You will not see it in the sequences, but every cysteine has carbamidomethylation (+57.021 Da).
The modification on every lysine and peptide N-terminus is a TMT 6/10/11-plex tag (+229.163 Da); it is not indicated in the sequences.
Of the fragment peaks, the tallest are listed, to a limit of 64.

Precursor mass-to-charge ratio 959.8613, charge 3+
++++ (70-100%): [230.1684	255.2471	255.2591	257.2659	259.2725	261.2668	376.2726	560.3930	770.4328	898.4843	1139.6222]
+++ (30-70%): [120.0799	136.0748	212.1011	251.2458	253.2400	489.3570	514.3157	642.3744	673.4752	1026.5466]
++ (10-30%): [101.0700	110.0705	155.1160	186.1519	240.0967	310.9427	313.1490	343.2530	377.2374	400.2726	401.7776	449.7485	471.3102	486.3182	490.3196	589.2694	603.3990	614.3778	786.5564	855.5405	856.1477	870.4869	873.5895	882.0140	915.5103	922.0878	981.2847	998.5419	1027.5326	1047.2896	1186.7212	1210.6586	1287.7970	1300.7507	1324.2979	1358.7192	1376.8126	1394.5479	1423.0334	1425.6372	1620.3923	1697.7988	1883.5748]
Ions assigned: 101.0700 = imm Q; 120.0799 = imm F; 136.0748 = imm Y; 212.1011 = internal-PN; 230.1684 = intact tag; 313.1490 = internal-PNT; 343.2530 = b1; 376.2726 = y1; 400.2726 = b2; 486.3182 = a3; 489.3570 = y2; 514.3157 = b3; 560.3930 = y3; 614.3778 = a4; 642.3744 = b4; 673.4752 = y4; 770.4328 = b5; 786.5564 = y5; 870.4869 = a6; 873.5895 = y6; 898.4843 = b6; 1026.5466 = b7; 1139.6222 = b8; 1210.6586 = b9; 1300.7507 = y10
Peptide: IGNQQQQLAFGYDPNTSLLAIK
Match confidence: very high
Lower-ranked matches: n/a
PTMs: only the fixed ones | Monoisotopic mass: 2876.5802 Da | Error: -6.3 ppm | Matched intensity: 51% | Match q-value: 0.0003 | Protein match: Neutral alpha-glucosidase AB (MGAL_10B088361, A0A8B6E2Z9) | Protein positions: 902-923

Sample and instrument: Sample origin: Mytilus galloprovincialis. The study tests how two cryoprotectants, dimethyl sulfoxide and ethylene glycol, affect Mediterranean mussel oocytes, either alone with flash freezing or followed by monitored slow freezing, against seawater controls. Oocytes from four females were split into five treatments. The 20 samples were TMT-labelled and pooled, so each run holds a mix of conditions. The sample: material: oocytes; multiplexed conditions: seawater control, DMSO 1.5 M, ethylene glycol 1.5 M, each cryoprotectant with flash freezing or monitored slow freezing; fraction: 7. Digestion enzyme: trypsin. Which instrument? LTQ Orbitrap Elite.